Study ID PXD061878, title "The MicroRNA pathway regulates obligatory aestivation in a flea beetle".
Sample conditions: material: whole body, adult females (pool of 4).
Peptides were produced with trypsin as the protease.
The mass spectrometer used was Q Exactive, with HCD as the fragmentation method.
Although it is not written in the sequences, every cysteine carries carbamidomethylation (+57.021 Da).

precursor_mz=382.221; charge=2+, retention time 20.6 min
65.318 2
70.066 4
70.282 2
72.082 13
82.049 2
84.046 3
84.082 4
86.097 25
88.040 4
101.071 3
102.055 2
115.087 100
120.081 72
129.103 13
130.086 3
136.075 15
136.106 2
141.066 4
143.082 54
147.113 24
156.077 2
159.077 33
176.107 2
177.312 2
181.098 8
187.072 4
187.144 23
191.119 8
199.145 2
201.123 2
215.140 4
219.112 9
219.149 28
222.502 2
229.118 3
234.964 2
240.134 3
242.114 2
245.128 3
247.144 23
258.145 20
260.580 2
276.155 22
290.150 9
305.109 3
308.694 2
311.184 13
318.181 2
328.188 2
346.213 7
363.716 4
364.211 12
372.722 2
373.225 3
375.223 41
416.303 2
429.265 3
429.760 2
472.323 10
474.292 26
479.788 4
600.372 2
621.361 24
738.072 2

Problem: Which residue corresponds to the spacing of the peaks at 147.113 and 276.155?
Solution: A gap of 129.042 fits glutamate (E), residue mass 129.043.

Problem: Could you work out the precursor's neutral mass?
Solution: Take the m/z, subtract 1.00728, multiply what remains by 2, and you get 762.427 Da.

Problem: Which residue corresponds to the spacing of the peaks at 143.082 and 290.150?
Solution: A difference of 147.068 is observed; it matches phenylalanine (F), residue mass 147.068.

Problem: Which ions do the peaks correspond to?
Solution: 147.11 is y1, 276.16 is y2, 375.22 is y3, 474.29 is y4, 621.36 is y5, 311.18 is y5^2+, 143.08 is b2, 290.15 is b3, 129.10 is y1-H2O, 130.09 is y1-NH3, 258.15 is y2-H2O, 115.09 is a2, 191.12 is internal AF-CO, 199.15 is internal VV, 201.12 is internal VE-CO, 219.11 is internal AF, 219.15 is internal FV-CO, 229.12 is internal VE, 247.14 is internal FV, 318.18 is internal AFV, 328.19 is internal VVE, 346.21 is internal FVV, 72.08 is Imm-V, 84.05 is Imm-E-H2O, 84.08 is Imm-K-NH3, 102.06 is Imm-E, 120.08 is Imm-F

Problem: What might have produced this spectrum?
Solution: {"AAFVVEK": "99%"}

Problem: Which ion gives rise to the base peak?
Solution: Ion a2 is the peak at m/z 115.087: the first 2 residues (AA), charge 1+, minus CO.

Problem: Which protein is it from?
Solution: Prohibitin (PSYICH_LOCUS3127, A0A9P0CH14), residues 212 to 218.

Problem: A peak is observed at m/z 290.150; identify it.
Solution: The peak at m/z 290.150 belongs to b3, i.e. the first 3 residues (AAF), charge 1+.